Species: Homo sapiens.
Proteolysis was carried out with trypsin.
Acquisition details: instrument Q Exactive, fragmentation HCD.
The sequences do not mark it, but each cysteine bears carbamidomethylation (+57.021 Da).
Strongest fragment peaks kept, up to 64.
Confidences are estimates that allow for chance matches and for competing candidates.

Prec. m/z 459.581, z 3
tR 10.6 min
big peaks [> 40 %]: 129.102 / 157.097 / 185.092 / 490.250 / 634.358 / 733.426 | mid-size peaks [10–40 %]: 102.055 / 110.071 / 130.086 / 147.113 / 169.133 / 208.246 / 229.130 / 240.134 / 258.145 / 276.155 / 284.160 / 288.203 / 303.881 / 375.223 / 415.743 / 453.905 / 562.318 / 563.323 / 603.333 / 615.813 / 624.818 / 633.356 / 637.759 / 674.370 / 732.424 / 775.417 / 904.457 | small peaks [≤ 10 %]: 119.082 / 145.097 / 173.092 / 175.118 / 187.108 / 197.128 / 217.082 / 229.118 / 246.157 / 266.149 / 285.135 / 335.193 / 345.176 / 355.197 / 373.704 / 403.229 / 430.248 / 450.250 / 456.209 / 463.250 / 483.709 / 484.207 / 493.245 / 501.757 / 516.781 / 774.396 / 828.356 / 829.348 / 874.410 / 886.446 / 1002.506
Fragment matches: 102.06 (Imm-E) | 129.10 (y1-H2O) | 130.09 (y1-NH3) | 147.11 (y1) | 173.09 (b3^2) | 258.15 (y2-H2O) | 276.16 (y2) | 345.18 (b3) | 375.22 (y3) | 453.91 (precursor-NH3^3) | 490.25 (y4) | 493.25 (b9-NH3^2) | 501.76 (b9^2) | 516.78 (y9^2) | 603.33 (y5) | 615.81 (b11^2) | 624.82 (y11^2) | 674.37 (y6) | 774.40 (b7) | 775.42 (y7) | 886.45 (y8-H2O) | 904.46 (y8) | 1002.51 (b9)
Plausible peptides:
  KSEKETAIDVEK, confident, 99%
Modified residues: none | Elemental formula: C58H101N15O23 | Monoisotopic mass: 1375.7195 Da | Intensity explained: 42% | Bond coverage: 10 of 11 | Taxon: Homo sapiens | Measured neutral mass: 1375.721 Da | Order not shown by the fragments: S2-E3